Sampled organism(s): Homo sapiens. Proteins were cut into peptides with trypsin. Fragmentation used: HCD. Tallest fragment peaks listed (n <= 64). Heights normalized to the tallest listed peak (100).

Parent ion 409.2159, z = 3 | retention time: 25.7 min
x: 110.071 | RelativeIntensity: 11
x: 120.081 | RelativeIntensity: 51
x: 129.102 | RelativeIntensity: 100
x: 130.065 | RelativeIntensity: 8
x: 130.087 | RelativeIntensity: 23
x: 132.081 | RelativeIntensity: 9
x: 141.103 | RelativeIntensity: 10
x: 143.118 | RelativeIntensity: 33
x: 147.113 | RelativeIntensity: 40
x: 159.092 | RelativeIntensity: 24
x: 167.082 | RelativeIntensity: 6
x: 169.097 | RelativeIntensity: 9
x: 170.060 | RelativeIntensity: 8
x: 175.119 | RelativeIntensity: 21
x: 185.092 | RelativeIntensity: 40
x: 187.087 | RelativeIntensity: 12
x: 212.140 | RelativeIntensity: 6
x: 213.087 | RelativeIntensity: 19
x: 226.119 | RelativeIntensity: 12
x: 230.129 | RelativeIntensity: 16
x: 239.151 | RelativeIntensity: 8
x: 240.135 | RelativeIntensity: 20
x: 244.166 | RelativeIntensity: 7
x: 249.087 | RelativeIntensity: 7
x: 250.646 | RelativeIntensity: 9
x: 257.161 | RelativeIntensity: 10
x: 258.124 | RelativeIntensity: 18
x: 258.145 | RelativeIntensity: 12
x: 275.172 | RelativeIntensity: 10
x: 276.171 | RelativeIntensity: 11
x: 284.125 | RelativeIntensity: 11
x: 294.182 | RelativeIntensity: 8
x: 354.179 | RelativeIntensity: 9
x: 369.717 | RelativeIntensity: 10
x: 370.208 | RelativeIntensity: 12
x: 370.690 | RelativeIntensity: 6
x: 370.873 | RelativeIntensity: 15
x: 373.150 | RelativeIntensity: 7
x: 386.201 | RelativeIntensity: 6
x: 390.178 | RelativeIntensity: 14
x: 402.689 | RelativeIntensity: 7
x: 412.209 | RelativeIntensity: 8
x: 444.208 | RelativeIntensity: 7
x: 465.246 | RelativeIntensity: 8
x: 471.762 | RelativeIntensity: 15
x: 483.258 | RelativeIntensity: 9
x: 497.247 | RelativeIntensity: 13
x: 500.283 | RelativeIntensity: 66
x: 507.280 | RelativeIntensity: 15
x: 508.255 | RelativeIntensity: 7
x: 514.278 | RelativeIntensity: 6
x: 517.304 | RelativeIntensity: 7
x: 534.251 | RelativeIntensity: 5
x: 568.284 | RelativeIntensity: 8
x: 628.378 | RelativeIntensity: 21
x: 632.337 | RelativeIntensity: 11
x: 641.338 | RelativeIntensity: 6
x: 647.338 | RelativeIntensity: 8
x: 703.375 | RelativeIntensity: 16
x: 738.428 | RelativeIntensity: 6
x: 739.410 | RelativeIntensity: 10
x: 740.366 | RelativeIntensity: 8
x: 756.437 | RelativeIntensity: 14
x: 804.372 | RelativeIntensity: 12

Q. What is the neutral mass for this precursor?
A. M = (m/z − 1.00728) × 3 = 1224.626 Da.

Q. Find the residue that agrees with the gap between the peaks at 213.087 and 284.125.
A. gap=71.038; residue=alanine (A); residue mass=71.037

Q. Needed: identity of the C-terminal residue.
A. K, lysine.

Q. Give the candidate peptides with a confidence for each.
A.
- DPAWQKPQQK [firm]

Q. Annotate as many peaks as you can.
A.
- 147.113: y1
- 275.172: y2
- 500.283: y4
- 250.646: y4^2
- 628.378: y5
- 756.437: y6
- 471.762: y7^2
- 507.280: y8^2
- 370.873: y9^3
- 213.087: b2
- 284.125: b3
- 412.209: b7^2
- 129.102: y1-H2O
- 130.087: y1-NH3
- 257.161: y2-H2O
- 258.145: y2-NH3
- 386.201: y3-NH3
- 483.258: y4-NH3
- 739.410: y6-NH3
- 370.208: y6-NH3^2
- 185.092: a2
- 354.179: internal PQQ
- 514.278: internal AWQK
- 159.092: imm(W)